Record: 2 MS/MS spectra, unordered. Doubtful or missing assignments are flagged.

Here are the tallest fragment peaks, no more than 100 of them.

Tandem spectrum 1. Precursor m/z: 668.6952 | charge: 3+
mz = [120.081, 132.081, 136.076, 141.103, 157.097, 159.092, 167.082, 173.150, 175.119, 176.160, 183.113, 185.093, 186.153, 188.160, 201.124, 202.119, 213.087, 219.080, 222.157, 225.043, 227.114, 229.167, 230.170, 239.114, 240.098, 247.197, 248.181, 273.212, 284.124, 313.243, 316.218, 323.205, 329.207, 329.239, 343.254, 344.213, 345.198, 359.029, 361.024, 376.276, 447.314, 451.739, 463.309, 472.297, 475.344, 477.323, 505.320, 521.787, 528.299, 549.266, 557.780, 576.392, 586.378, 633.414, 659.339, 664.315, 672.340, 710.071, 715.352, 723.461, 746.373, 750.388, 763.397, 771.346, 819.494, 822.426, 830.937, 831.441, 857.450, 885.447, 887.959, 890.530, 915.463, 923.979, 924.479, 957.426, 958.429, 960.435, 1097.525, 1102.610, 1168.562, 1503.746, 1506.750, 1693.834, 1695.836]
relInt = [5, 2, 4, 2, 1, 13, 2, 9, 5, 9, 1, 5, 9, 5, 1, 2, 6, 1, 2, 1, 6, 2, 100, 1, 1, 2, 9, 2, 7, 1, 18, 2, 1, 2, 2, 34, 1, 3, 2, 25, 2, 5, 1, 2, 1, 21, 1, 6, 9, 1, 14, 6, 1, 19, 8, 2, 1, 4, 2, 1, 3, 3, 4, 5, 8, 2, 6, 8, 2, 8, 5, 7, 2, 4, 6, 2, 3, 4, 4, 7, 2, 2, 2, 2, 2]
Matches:
- [+229.1629]-NPSMSRPDAWGVTK[+229.1629], 99%
Formula: C82[13C]8H144N22[15N]2O25S | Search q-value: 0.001
Peaks accounted for: 157.10 [internal GV], 159.09 [W immonium], 167.08 [internal PS-H2O], 183.11 [internal VT-H2O], 185.09 [internal PS], 201.12 [internal VT], 213.09 [internal PD], 219.08 [internal SM], 230.17 [tag ion], 284.12 [internal PDA], 316.22 [a(1)], 344.21 [b(1)], 376.28 [y(1)], 451.74 [b(6)++], 477.32 [y(2)], 528.30 [b(3)], 549.27 [b(8)-NH3++], 557.78 [b(8)++], 576.39 [y(3)], 633.41 [y(4)], 659.34 [b(4)], 746.37 [b(5)], 819.49 [y(5)], 822.43 [y(13)-NH3++], 830.94 [y(13)++], 831.44 [y(13)++ iso1], 885.45 [b(6)-NH3], 890.53 [y(6)], 1097.53 [b(8)-NH3], 1102.61 [y(8)], 1168.56 [b(9)-NH3]

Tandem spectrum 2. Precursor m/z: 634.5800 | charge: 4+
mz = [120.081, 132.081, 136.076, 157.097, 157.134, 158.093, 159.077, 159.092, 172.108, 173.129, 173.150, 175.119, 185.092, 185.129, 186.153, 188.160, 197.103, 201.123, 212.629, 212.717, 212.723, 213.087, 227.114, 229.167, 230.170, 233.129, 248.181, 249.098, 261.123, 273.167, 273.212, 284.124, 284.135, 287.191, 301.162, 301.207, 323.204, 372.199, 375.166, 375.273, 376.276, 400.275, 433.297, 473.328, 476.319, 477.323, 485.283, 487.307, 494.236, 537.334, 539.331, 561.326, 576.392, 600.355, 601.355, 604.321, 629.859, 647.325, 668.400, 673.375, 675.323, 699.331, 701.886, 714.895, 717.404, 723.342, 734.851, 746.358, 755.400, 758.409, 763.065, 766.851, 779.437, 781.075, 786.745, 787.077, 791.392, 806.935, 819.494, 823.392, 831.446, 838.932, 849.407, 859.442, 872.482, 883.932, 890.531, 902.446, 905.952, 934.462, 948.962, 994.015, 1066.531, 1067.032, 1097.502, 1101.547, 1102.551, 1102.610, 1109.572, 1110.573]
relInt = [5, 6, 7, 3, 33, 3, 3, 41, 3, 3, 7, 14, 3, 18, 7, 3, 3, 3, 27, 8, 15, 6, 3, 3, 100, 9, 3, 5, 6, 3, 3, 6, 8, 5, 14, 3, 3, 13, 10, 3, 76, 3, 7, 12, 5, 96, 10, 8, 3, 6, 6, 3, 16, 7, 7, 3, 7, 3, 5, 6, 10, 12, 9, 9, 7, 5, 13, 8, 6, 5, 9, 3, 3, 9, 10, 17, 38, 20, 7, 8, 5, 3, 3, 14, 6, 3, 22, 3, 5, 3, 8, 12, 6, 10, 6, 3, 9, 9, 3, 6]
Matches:
- IASGRPYNPSM[+15.9949]SRPDAWGVTK[+229.1629], 80%
- IASGRPYNP[+15.9949]SMSRPDAWGVTK[+229.1629], 20%
Peaks accounted for for the leading candidate: 136.08 [Y immonium], 157.13 [a(2)], 159.09 [W immonium], 185.13 [b(2)], 230.17 [tag ion], 284.12 [internal PDA], 301.16 [internal SGR], 372.20 [internal ASGR], 375.17 [internal PYN], 376.28 [y(1)], 477.32 [y(2)], 485.28 [b(5)], 576.39 [y(3)], 629.86 [y(9)++], 673.38 [y(10)++], 806.94 [y(13)-CH4SO++], 819.49 [y(5)], 823.39 [b(15)++], 831.45 [a(8)], 838.93 [y(13)++], 859.44 [b(8)], 890.53 [y(6)], 1102.61 [y(8)]

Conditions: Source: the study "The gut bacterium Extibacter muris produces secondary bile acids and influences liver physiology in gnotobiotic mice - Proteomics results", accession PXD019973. The sample originates from Mus musculus. The peptides result from digestion with trypsin. For these measurements the instrument was Q Exactive HF.